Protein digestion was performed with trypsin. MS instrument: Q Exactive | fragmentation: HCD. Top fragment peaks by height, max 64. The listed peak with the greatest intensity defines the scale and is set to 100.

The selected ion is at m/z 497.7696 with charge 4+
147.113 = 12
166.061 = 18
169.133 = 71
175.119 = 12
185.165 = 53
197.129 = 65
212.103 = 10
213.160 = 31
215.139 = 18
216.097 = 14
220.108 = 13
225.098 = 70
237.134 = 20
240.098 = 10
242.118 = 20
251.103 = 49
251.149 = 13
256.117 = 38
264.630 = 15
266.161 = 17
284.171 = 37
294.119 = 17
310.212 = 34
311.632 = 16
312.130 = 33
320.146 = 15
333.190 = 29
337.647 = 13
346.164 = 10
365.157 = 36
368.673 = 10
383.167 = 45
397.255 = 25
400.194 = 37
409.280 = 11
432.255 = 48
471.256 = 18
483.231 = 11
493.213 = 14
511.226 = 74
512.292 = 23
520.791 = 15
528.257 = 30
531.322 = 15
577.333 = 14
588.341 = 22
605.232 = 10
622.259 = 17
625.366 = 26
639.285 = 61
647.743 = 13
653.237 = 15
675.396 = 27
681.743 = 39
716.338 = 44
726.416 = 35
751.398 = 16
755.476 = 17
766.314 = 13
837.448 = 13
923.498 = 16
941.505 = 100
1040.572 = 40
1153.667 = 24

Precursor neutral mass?
1987.049 Da, which is the difference m/z − 1.00728 multiplied by 4.

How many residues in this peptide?
Length: 18 residues.

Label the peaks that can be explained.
{"y1+ +K": 147.113, "y2+ +H": 284.171, "y3+ +I": 397.255, "y5+ +LD": 625.366, "y6+ +T": 726.416, "y8+ +SQ": 941.505, "y8++": 471.256, "y9+ +V": 1040.572, "y9++": 520.791, "y10+ +L": 1153.667, "y10++": 577.333, "y12++ +PV": 675.396, "b2+ +SH": 225.098, "b3+ +S": 312.130, "b4+ +A": 383.167, "b5+ +Q": 511.226, "b5++": 256.117, "b6+ +Q": 639.285, "b6++": 320.146, "b7++ +P": 368.673, "y2-H2O+": 266.161, "y7-NH3+": 837.448, "y8-H2O+": 923.498, "b3-H2O+": 294.119, "b4-H2O+": 365.157, "b5-H2O+": 493.213, "b6-NH3+": 622.259, "b6-NH3++": 311.632, "a5+": 483.231, "PV-CO internal": 169.133, "VL-CO internal": 185.165, "PV internal": 197.129, "VL internal": 213.160, "TL internal": 215.139, "SQ internal": 216.097, "IH internal": 251.149, "PVL internal": 310.212, "PVLV internal": 409.280}

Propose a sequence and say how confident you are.
SHSAQQPVLVSQTLDIHK (99%)

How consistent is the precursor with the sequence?
Calc. m/z 497.7694, error +0.3 ppm.